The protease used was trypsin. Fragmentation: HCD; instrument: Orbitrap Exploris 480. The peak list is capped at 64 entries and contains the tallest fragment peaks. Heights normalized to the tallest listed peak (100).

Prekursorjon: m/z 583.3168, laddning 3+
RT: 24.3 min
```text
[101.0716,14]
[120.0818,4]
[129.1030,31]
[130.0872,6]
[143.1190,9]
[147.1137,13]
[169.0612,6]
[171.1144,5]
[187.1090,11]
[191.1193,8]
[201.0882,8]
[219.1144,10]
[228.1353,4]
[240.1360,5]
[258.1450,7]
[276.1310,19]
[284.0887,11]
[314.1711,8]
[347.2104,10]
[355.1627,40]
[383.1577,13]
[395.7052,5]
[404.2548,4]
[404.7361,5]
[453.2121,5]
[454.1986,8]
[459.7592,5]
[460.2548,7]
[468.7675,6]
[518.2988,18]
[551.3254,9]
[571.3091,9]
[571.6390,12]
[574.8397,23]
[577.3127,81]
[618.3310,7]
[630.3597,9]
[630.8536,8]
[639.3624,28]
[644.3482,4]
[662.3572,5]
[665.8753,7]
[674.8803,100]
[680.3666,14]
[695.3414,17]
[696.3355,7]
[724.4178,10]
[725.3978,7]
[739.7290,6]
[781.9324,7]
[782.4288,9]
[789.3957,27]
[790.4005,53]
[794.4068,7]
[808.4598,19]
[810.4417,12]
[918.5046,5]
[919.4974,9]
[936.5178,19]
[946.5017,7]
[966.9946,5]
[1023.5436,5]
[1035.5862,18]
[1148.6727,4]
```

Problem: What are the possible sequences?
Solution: {"QGDVAEIVQKEFKEK": "99%"}

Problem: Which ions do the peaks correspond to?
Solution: 101.07: a1, 120.08: Imm-F, 129.10: y1-H2O, 130.09: y1-NH3, 143.12: internal VA-CO, 147.11: y1, 169.06: b2-NH3, 171.11: internal VA, 201.09: internal AE, 228.14: internal VQ, 258.15: y2-H2O, 284.09: b3-NH3, 314.17: internal AEI, 383.16: b4-NH3, 404.25: y3, 404.74: y6++, 453.21: b5-H2O, 454.20: b5-NH3, 459.76: y7-H2O++, 460.25: y7-NH3++, 468.77: y7++, 518.30: y8++, 551.33: y4, 574.84: y9++, 577.31: precursor-H2O+++, 630.36: y10-H2O++, 630.85: y10-NH3++, 639.36: y10++, 662.36: y5-H2O, 665.88: y11-H2O++, 674.88: y11++, 680.37: y5, 695.34: b7-H2O, 696.34: b7-NH3, 724.42: y12++, 781.93: y13++, 782.43: y13++ isotope, 794.41: b8-H2O, 808.46: y6, 810.44: y14++, 918.50: y7-H2O, 919.50: y7-NH3, 936.52: y7, 1035.59: y8, 1148.67: y9

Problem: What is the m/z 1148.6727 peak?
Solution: The ion y9 gives the peak at m/z 1148.6727; it corresponds to the last 9 residues (IVQKEFKEK), charge 1+.

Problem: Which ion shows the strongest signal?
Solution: m/z 674.8803 is y11++: the last 11 residues (AEIVQKEFKEK), charge 2+.